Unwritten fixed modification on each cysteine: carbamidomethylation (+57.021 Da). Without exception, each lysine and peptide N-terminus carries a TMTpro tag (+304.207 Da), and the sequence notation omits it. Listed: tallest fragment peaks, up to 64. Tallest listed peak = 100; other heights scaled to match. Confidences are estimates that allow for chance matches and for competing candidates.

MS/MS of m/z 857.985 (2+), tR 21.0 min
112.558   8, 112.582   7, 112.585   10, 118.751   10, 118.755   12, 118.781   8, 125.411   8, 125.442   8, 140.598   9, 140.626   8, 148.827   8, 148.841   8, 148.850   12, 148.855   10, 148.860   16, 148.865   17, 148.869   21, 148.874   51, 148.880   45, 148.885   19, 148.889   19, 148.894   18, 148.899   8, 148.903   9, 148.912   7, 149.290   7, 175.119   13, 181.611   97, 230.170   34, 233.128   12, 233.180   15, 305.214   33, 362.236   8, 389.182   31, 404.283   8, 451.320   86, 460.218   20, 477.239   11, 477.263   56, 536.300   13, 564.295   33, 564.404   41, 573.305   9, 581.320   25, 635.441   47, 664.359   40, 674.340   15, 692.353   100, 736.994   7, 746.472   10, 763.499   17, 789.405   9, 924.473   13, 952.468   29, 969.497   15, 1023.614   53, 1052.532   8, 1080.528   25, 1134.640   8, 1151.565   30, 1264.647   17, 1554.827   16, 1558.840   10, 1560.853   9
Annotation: 451.320 [y1], 564.404 [y2], 635.441 [y3], 763.499 [y4], 1023.614 [y6], 362.236 [b1], 477.263 [b2], 564.295 [b3], 692.353 [b4], 789.405 [b5], 952.468 [b6], 1080.528 [b7], 1151.565 [b8], 1264.647 [b9], 746.472 [y4-NH3], 1134.640 [y7-NH3], 674.340 [b4-H2O], 536.300 [a3], 664.359 [a4], 924.473 [a6], 1052.532 [a7], 389.182 [internal QPY], 460.218 [internal PYQA], 573.305 [internal PYQAL], 305.214 [tag ion]
Likeliest peptide: GDSQPYQALK
Confidence: 99%
Elemental formula: C64[13C]14H125N15[15N]4O23 | Intensity explained: 54% | Bonds covered: 9 of 9 | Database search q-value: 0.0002 | Protein: WW domain-containing adapter protein with coiled-coil (WAC, Q9BTA9) | Location: 20-29 | Organism: Homo sapiens | Observed mass: 1713.955 Da | Residues the ladder does not order: none

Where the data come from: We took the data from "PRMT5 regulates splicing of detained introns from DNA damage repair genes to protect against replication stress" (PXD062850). The sample material stems from Homo sapiens. The proteins were cleaved with trypsin. Note that the data were acquired on Orbitrap Eclipse with HCD fragmentation.